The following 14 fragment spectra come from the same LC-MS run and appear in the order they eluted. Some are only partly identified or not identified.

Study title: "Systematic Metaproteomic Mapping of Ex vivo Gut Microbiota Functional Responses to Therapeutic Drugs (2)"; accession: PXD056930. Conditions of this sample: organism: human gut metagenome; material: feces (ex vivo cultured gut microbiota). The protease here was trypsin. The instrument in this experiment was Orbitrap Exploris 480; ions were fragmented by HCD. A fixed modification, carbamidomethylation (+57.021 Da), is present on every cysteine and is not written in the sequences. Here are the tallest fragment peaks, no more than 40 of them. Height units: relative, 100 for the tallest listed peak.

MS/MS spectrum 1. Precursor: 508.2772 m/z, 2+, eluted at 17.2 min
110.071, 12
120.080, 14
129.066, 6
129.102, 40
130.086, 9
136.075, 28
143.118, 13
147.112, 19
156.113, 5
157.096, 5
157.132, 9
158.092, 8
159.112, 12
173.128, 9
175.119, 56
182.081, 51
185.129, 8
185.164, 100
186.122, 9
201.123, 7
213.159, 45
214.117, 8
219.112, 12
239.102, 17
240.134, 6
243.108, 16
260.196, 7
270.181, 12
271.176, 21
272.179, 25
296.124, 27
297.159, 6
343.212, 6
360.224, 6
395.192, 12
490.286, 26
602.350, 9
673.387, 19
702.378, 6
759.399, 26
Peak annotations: y1 +K at 147.112 | y2 +I at 260.196 | y6 at 602.350 | y7 +A at 673.387 | b2 +AG at 129.066 | b3 +N at 243.108 | y1-H2O at 129.102 | y1-NH3 at 130.086
ID: AGNVAADGVIK picked at isotope +1 (prob. 55%); or AGN[Deamidated]VAADGVIK (prob. 15%)
The extra dalton could be deamidation or an isotope peak.

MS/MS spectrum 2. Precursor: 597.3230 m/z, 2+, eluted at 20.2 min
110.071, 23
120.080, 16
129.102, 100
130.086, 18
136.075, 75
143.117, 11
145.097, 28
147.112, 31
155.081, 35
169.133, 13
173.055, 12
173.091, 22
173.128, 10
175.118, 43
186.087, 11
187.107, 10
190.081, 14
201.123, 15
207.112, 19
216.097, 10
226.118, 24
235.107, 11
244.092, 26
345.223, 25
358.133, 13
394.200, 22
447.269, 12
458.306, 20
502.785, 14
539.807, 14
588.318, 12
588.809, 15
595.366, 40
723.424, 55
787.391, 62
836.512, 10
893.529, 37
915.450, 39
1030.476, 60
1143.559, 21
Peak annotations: y1 +R at 175.118 | y3 +AV at 345.223 | y4 +I at 458.306 | y5 +H at 595.366 | y6 +Q at 723.424 | y7 +I at 836.512 | y8 +G at 893.529 | y8++ at 447.269 | y10++ +GQ at 539.807 | b2 +N[Deamidated]G at 173.055 | b4 +QG at 358.133 | y9-NH3++ at 502.785 | parent-H2O++ at 588.318 | parent-NH3++ at 588.809 | imm. H at 110.071
ID: N[Deamidated]GQGIQHIAVR (prob. 99%)
Precursor mass error: +0.1 ppm
Stretches of unproven order: A9-V10

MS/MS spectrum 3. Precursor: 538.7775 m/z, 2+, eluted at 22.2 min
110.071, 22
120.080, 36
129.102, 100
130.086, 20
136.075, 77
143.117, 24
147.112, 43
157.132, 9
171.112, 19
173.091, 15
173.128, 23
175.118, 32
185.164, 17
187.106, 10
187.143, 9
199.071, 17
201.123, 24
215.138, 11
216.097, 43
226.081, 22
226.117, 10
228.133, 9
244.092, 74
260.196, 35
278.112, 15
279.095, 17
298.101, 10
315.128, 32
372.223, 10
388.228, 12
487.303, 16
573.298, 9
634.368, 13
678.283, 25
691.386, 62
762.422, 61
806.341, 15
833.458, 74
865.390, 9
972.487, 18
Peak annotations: y1 +R at 175.118 | y3 +VN at 388.228 | y5 +FV at 634.368 | y6 +G at 691.386 | y7 +A at 762.422 | y8 +A at 833.458 | b2 +NE at 244.092 | b3 +A at 315.128 | b2-H2O at 226.081 | b3-NH3 at 298.101 | a2 at 216.097 | imm. F at 120.080
ID: NEAAGFVVNR (prob. 99%)
Precursor mass error: -0.6 ppm
Stretches of unproven order: N1-E2, F6-V7, V8-N9

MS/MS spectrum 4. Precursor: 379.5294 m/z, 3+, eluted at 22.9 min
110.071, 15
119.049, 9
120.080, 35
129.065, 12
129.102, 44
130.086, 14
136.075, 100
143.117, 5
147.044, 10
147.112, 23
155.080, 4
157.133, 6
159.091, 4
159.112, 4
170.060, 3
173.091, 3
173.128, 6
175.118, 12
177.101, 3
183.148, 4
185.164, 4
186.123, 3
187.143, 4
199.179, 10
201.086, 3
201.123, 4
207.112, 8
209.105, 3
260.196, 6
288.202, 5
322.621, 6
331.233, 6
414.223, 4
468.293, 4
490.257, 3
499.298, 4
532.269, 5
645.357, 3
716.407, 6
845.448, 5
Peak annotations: y1 +K at 147.112 | y2 +L at 260.196 | y3 +A at 331.233 | y4 +H at 468.293 | y6 +TF at 716.407 | y7 +E at 845.448 | y1-H2O at 129.102 | y1-NH3 at 130.086 | y7-H2O++ at 414.223 | int. GA at 129.065 | int. AE-CO at 173.091 | int. AE at 201.086 | int. HA at 209.105 | imm. H at 110.071 | imm. F at 120.080 | imm. Y at 136.075
ID: YGAETFHALK (prob. 99%)
Precursor mass error: +0.1 ppm
Stretches of unproven order: Y1-A3, T5-F6

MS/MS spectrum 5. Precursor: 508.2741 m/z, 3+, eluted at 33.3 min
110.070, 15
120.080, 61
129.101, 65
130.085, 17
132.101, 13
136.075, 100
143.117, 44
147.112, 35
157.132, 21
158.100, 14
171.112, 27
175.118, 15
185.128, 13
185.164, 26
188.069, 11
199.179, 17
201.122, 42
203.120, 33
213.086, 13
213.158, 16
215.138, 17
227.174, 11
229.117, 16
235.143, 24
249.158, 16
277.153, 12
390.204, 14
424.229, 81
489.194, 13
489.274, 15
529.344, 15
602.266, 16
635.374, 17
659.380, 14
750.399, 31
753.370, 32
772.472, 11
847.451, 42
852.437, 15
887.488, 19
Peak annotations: y1 +R at 175.118 | y3 +NT at 390.204 | y4 +V at 489.274 | y6 +GL at 659.380 | y8 +DL at 887.488 | a2 at 203.120 | imm. Y at 136.075
ID: MVNYKDLGLVNTR (prob. 95%)
Precursor mass error: +2.0 ppm
Stretches of unproven order: M1-K5, D6-L7, G8-L9, N11-T12

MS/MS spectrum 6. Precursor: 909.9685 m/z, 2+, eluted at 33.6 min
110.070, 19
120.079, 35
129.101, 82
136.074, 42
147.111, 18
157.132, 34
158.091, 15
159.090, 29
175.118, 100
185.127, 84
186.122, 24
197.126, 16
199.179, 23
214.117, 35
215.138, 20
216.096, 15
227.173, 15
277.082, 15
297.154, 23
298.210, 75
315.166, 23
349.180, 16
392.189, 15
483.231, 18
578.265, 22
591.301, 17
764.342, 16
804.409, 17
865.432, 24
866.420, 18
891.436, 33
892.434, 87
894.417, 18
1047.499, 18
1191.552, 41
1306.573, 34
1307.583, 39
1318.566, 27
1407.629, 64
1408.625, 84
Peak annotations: y1 +R at 175.118 | y3 +SS at 349.180 | y5 +EL at 591.301 | y7 +NV at 804.409 | y9 +NE at 1047.499 | y11 +GS at 1191.552 | y12 +D at 1306.573 | y13 +T at 1407.629 | b2 +AL at 185.127 | b3 +L at 298.210 | y1-NH3 at 158.091 | y16-NH3++ at 865.432 | a2 at 157.132 | y12 isotope at 1307.583 | y13 isotope at 1408.625
ID: ALLITDGSNENVELSSR picked at isotope +1 (prob. 99%)
Stretches of unproven order: A1-L2, G7-S8, N9-E10, N11-V12, E13-L14

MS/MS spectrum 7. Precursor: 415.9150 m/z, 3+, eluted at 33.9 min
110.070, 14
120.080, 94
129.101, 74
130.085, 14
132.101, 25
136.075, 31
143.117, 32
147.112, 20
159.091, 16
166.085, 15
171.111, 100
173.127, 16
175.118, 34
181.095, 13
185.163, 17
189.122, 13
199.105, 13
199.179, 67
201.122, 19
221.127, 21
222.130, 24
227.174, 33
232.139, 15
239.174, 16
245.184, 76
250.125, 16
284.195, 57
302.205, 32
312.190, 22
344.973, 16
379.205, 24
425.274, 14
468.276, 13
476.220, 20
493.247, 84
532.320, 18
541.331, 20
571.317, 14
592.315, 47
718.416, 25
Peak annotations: y1 +R at 175.118 | y2 +G at 232.139 | y3 +F at 379.205 | y4 +N at 493.247 | y5 +V at 592.315 | b5 at 541.331 | y4-NH3 at 476.220 | int. PTL at 312.190 | int. PTLL at 425.274 | imm. F at 120.080
ID: TKPTLLVNFGR (prob. 99%)
Precursor mass error: -0.8 ppm
Stretches of unproven order: T1-L5

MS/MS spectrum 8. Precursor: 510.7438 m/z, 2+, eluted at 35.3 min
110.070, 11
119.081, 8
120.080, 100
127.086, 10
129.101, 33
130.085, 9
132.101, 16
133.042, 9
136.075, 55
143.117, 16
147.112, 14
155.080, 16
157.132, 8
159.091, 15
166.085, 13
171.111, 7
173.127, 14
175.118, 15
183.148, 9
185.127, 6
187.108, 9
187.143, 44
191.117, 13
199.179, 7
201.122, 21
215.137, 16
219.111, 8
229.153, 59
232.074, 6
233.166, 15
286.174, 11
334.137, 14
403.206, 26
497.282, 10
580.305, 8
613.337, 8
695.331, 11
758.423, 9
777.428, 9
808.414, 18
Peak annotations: y1 +L at 132.101 | y2 +P at 229.153 | y3 +G at 286.174 | b2 +FA at 219.111 | b3 +D at 334.137 | a2 at 191.117 | imm. F at 120.080 | imm. C(cam) at 133.042
ID: FADVACAGPL (prob. 99%)
Precursor mass error: -1.5 ppm
Stretches of unproven order: F1-A2, V4-A7

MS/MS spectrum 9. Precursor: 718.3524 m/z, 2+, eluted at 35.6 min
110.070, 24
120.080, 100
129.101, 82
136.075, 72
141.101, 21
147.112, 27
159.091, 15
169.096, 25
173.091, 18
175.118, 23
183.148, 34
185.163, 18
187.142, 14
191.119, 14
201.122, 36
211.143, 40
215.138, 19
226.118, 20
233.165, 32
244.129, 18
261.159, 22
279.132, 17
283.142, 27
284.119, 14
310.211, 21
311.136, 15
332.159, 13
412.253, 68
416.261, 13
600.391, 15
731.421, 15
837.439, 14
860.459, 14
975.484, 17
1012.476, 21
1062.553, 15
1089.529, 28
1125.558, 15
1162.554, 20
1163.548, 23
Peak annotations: y1 +R at 175.118 | y4 +GAL at 416.261 | y7 +MAL at 731.421 | y8 +E at 860.459 | y9 +D at 975.484 | y10 +N at 1089.529 | a2 at 191.119 | imm. F at 120.080
ID: FAQNDEMALGALR (prob. 98%)
Precursor mass error: -1.6 ppm
Stretches of unproven order: F1-Q3, M7-L9, G10-L12

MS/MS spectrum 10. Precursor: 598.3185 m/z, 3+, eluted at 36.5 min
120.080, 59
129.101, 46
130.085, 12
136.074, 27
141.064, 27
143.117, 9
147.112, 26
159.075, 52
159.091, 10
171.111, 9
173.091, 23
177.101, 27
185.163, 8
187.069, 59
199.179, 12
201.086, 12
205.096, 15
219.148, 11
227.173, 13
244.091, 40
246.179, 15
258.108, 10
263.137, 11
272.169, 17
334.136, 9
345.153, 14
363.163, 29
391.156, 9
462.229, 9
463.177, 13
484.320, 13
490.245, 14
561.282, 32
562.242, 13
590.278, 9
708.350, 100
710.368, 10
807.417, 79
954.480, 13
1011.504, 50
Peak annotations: y1 +K at 147.112 | b2 +AE at 201.086 | b3 +G at 258.108 | y1-H2O at 129.101 | y1-NH3 at 130.085 | y12-NH3++ at 710.368 | b13-NH3++ at 708.350 | a2 at 173.091 | imm. Y at 136.074
ID: AEGVQEIDYKDIATLK (prob. 25%)

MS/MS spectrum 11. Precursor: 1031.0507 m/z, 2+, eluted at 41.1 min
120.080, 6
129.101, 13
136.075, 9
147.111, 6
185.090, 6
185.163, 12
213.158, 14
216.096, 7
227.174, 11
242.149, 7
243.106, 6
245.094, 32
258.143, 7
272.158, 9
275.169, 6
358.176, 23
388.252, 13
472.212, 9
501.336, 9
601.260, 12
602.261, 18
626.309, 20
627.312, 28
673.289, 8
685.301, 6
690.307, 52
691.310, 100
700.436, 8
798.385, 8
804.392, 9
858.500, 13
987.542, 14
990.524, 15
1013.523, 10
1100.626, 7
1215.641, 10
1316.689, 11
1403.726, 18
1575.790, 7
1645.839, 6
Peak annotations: y1 +K at 147.111 | y2 +Q at 275.169 | y3 +L at 388.252 | y4 +I at 501.336 | y6 +AQ at 700.436 | y8 +SA at 858.500 | y9 +E at 987.542 | y10 +L at 1100.626 | y11 +D at 1215.641 | y12 +T at 1316.689 | y13 +S at 1403.726 | y15 +NQ at 1645.839 | b2 +LV at 213.158 | y1-H2O at 129.101 | y2-NH3 at 258.143 | a2 at 185.163
ID: LVTTNQSTDLESAAQILQK picked at isotope +1 (prob. 99%)
Stretches of unproven order: L1-V2, N5-Q6, S12-A13, A14-Q15

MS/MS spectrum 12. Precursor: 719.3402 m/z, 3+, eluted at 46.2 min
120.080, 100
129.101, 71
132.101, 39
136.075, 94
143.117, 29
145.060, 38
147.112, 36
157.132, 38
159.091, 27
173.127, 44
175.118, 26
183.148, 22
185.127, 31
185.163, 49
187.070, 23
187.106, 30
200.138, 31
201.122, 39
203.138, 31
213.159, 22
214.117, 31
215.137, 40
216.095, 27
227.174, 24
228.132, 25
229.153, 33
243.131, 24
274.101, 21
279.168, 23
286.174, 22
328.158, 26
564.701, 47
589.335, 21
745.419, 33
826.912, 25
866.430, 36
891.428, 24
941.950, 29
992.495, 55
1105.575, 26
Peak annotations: y1 +K at 147.112 | y8 at 745.419 | y17++ at 826.912 | y18++ +E at 891.428 | y19++ +T at 941.950 | b2 +SG at 145.060 | b3 +E at 274.101 | y1-H2O at 129.101
ID: SGETEDATIADLAVGTAAGQIK and a calcium ion in place of two protons (+37.947 Da), position not fixed by the fragments (prob. 40%)

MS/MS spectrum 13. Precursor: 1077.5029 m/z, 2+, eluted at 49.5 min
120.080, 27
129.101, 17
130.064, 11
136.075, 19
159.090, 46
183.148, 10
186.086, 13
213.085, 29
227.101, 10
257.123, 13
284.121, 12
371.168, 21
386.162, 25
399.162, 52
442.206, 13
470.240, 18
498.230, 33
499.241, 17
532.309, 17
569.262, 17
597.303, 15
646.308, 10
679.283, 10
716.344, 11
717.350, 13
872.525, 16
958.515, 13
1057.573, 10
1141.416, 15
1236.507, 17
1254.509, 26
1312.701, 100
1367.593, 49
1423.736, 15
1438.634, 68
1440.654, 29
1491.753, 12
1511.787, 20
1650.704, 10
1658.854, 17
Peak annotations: y6 at 716.344 | b6 at 679.283 | b11 at 1141.416 | b12 +L at 1254.509 | b13 +I at 1367.593 | b14 +A at 1438.634 | b16 +PD at 1650.704 | b12-H2O at 1236.507 | int. APD at 284.121 | int. PDW at 399.162 | int. PDWV at 498.230 | imm. F at 120.080 | imm. Y at 136.075 | imm. W at 159.090
ID: SGSFYHTCGGSLIAPDWVVT (prob. 90%)
Precursor mass error: +1.1 ppm
Stretches of unproven order: S1-H6, T7-S11, P15-D16, W17-T20

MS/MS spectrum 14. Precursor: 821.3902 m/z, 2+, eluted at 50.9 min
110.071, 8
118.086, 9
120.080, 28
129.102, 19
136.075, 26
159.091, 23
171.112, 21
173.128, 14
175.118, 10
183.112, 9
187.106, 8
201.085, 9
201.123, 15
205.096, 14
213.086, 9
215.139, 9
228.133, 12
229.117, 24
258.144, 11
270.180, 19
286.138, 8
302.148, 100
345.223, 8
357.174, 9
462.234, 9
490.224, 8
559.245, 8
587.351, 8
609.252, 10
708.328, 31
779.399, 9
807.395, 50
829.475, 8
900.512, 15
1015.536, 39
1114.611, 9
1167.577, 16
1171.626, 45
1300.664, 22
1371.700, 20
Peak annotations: y1 +W at 205.096 | y2 +P at 302.148 | b7 at 708.328 | b8 +V at 807.395 | a8 at 779.399 | int. DAV at 286.138 | imm. H at 110.071 | imm. Y at 136.075 | imm. W at 159.091
ID: VVHGEDAVPYSWPW (prob. 75%)